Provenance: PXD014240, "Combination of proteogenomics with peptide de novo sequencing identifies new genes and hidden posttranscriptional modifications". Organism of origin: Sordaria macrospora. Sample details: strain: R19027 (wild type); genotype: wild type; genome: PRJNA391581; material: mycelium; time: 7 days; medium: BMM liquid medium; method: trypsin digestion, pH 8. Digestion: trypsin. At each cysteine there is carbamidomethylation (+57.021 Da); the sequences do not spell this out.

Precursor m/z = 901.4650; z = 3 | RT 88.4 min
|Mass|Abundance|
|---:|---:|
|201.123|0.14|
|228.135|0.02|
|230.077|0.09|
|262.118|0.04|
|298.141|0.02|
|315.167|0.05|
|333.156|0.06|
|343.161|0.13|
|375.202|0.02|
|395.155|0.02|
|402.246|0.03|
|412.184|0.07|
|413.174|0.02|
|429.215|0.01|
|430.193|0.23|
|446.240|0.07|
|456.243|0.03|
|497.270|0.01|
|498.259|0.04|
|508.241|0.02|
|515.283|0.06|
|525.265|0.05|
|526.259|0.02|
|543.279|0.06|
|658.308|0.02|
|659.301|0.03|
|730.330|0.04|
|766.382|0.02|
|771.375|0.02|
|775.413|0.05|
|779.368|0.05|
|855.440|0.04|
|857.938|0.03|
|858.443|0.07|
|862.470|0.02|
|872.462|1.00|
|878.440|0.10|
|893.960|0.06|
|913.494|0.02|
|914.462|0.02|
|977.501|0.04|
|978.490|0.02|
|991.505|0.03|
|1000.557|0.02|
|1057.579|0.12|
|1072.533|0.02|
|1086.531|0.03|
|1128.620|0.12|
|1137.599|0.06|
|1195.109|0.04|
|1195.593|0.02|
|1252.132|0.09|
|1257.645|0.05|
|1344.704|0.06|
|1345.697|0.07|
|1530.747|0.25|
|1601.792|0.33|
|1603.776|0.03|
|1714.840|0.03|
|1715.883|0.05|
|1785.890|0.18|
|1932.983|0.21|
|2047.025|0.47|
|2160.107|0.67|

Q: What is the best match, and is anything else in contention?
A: SINDIINFAIAGESEAGKPPFEQVR
Match probability: 99%

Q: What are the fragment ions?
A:
201.123,b2
228.135,int. IN
230.077,int. ND
262.118,int. NF
298.141,b3-NH3
315.167,b3
333.156,int. NFA
343.161,int. IND
375.202,int. INF
402.246,y3
412.184,b4-H2O
430.193,b4
446.240,int. INFA
456.243,int. INDI
515.283,a5
525.265,b5-H2O
543.279,b5
775.413,y6
855.440,y7-NH3
857.938,y16++
872.462,y7
1000.557,y8
1057.579,y9
1128.620,y10
1344.704,y12
1345.697,y12 M+1
1530.747,y14
1601.792,y15
1932.983,y18
2047.025,y19
2160.107,y20

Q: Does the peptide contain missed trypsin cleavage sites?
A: No site was missed.

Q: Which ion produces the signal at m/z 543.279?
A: Assignment for m/z 543.279: b5, i.e. the first 5 residues (SINDI), charge 1+.